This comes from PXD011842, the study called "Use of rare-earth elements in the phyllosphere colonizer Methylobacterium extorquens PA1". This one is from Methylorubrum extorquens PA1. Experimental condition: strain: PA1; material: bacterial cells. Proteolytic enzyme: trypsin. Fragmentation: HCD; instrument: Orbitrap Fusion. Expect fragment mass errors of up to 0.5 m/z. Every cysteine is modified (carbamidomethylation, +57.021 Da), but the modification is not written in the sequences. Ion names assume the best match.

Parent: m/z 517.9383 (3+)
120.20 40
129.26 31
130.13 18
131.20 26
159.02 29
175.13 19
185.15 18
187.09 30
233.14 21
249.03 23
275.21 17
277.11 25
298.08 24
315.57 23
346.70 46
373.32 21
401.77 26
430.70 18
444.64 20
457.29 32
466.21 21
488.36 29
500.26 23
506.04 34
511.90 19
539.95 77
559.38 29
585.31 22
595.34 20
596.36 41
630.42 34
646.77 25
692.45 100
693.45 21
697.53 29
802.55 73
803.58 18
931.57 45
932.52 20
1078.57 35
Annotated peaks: y2 = 275.21; y4 = 488.36; y5 = 559.38; y6 = 630.42; y7²⁺ = 373.32; y8 = 802.55; y8²⁺ = 401.77; y9 = 931.57; y9²⁺ = 466.21; y10 = 1078.57; y10²⁺ = 539.95; y11²⁺ = 596.36; y12²⁺ = 646.77; y13²⁺ = 697.53; b2 = 159.02; a2 = 131.20; y9-H2O²⁺ or b5-NH3 = 457.29; F immonium = 120.20; y8 iso1 = 803.58; y9 iso1 = 932.52
What it could be:
- GTTTLFEGDAANVKK (confident)
PTMs: none
Elemental formula: C67H110N18O24
Monoisotopic mass: 1550.7940 Da
Taxon: Methylorubrum extorquens